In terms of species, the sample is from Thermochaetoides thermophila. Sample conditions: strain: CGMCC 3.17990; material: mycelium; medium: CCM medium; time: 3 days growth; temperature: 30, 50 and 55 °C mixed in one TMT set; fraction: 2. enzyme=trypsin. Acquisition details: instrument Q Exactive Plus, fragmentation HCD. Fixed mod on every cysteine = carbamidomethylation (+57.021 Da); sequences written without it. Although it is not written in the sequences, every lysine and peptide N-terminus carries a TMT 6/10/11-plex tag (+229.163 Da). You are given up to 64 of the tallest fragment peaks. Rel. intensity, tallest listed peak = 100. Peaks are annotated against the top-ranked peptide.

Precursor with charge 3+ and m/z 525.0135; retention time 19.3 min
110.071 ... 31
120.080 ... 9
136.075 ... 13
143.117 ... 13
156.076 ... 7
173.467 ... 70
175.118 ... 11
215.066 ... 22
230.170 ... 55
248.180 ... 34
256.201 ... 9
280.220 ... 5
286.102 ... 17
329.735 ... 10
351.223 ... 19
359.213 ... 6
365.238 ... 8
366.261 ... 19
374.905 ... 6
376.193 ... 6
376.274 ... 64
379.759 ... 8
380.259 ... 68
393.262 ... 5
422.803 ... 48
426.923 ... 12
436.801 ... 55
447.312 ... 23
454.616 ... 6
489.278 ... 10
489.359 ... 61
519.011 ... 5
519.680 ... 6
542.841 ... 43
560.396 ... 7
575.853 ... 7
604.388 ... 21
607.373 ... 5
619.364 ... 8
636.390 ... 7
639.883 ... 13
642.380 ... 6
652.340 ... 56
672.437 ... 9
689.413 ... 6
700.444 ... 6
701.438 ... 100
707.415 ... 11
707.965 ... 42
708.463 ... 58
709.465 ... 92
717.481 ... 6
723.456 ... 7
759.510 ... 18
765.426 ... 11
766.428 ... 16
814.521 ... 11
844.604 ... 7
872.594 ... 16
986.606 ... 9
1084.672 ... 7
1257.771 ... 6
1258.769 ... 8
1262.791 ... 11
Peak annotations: 376.274 = y1 | 489.359 = y2 | 604.388 = y3 | 701.438 = y4 | 351.223 = y4++ | 814.521 = y5 | 986.606 = y7 | 329.735 = b2++ | 759.510 = b3 | 380.259 = b3++ | 872.594 = b4 | 436.801 = b4++ | 1084.672 = b6 | 542.841 = b6++ | 844.604 = a4 | 519.011 = precursor-H2O+++ | 230.170 = tag ion
Potential peptides:
* KATLPDLK | 99%
Modified residues: only the fixed ones | Chemical formula: C64[13C]12H132N13[15N]3O18 | Monoisotopic mass: 1572.0219 Da | Precursor neutral mass: 1572.019 Da | Termini: one end was not made by the enzyme